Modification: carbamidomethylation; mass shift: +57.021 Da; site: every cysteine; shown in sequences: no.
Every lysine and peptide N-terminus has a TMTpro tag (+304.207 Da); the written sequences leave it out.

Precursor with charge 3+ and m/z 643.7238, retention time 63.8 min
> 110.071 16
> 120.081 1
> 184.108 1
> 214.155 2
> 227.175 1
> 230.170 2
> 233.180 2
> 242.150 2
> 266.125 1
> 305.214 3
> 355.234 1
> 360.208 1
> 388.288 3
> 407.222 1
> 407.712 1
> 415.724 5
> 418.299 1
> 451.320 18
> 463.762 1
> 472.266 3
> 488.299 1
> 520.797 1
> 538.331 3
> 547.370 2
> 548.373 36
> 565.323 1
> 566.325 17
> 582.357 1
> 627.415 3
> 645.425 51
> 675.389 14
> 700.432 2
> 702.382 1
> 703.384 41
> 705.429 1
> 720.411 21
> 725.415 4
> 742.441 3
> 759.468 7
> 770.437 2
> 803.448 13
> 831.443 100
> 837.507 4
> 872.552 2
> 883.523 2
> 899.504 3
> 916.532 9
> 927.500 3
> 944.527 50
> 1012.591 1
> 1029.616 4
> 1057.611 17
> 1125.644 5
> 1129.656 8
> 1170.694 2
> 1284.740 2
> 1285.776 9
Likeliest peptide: NFHQLLLNPPK (99%)
Theoretical neutral mass: 1928.1493 Da
Precursor error: +0.1 ppm
Bonds covered: 9 of 10
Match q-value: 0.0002
Protein's organism: Rattus norvegicus
Neutral mass: 1928.150 Da
Stretches of unproven order: N1-F2
What each peak is:
451.32,y1 +K
548.37,y2 +P
645.43,y3 +P
759.47,y4 +N
872.55,y5 +L
566.33,b2 +NF
703.38,b3 +H
831.44,b4 +Q
944.53,b5 +L
1057.61,b6 +L
1170.69,b7 +L
1284.74,b8 +N
627.42,y3-H2O
742.44,y4-NH3
407.22,b4-H2O²⁺
407.71,b4-NH3²⁺
927.50,b5-NH3
463.76,b5-H2O²⁺
520.80,b6-NH3²⁺
538.33,a2
675.39,a3
803.45,a4
916.53,a5
1029.62,a6
214.16,int. QL-CO
227.18,int. LL
242.15,int. QL
266.13,int. HQ
355.23,int. QLL
110.07,imm H
120.08,imm F
305.21,cleaved tag

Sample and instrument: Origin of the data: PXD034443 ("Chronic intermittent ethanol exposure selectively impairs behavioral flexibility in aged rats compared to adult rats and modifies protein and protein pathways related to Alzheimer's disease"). The sample derives from Rattus norvegicus. Experimental condition: material: hippocampus; time: aged (70 weeks old at start); tmt mix: ethanol gavage and water gavage rats; fraction: 21. Proteolysis was carried out with trypsin. MS/MS acquired on Q Exactive HF.